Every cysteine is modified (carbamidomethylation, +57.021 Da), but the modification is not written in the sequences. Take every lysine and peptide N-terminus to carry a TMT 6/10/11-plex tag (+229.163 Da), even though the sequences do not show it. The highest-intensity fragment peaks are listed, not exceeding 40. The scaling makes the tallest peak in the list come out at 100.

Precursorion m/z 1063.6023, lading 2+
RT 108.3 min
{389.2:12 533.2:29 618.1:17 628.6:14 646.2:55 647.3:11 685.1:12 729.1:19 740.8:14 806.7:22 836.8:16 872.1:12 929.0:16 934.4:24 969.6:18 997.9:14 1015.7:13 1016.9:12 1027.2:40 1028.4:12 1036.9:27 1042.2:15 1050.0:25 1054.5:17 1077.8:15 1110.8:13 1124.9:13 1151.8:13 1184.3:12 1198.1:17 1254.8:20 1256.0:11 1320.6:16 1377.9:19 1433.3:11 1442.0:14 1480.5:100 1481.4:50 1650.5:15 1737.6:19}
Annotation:
y3 +TLR	389.2
y12	1480.5
y12++	740.8
y14 +GL	1650.5
b3 +FVG	533.2
b4 +L	646.2
b13	1737.6
a4	618.1
precursor-H2O++	1054.5
b4 isotope	647.3
y12 isotope	1481.4
Match: FVGLPPQWQNILDTLR, probability 0.90
Elemental formula: C97[13C]4H157N24[15N]O25
Precursor mass error: +0.6 ppm
Matched intensity: 41%
Organism: Mus musculus
Precursor neutral mass: 2125.190 Da

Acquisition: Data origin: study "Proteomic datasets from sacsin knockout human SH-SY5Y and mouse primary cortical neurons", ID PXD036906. The sample was sourced from Mus musculus. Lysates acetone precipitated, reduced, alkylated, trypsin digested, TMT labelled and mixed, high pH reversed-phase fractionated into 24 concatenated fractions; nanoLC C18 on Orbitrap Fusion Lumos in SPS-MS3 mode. Digestion enzyme: trypsin. The experiment used CID for fragmentation. The fragment scans are low resolution (about ±0.5 m/z).